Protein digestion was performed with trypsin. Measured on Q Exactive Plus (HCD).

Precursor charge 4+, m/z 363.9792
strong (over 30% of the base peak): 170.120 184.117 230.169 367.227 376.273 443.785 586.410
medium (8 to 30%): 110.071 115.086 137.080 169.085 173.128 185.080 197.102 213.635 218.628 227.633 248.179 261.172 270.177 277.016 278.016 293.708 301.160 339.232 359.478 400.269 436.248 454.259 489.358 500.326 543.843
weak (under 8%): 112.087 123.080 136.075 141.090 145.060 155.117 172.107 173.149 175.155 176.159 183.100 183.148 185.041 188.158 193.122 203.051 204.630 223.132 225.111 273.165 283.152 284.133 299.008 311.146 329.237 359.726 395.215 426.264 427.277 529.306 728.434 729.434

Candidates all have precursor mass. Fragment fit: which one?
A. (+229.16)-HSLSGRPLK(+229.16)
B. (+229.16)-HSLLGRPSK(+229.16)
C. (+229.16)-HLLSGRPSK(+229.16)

A. Matched b and y ions: 12 for A, 8 for B and 4 for C.

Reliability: secure, 99%
Peak identities: 110.071 Imm-H | 112.087 Imm-R-NH3 | 145.060 int SG | 184.117 b1++ | 218.628 b2-H2O++ | 227.633 b2++ | 230.169 cleaved tag | 283.152 int SGR-H2O | 293.708 y3++ | 301.160 int SGR | 339.232 a1 | 359.478 prec-H2O++++ | 359.726 prec-NH3++++ | 367.227 b1 | 376.273 y1 | 400.269 y5++ | 426.264 a2 | 436.248 b2-H2O | 443.785 y6++ | 454.259 b2 | 489.358 y2 | 500.326 y7++ | 543.843 y8++ | 586.410 y3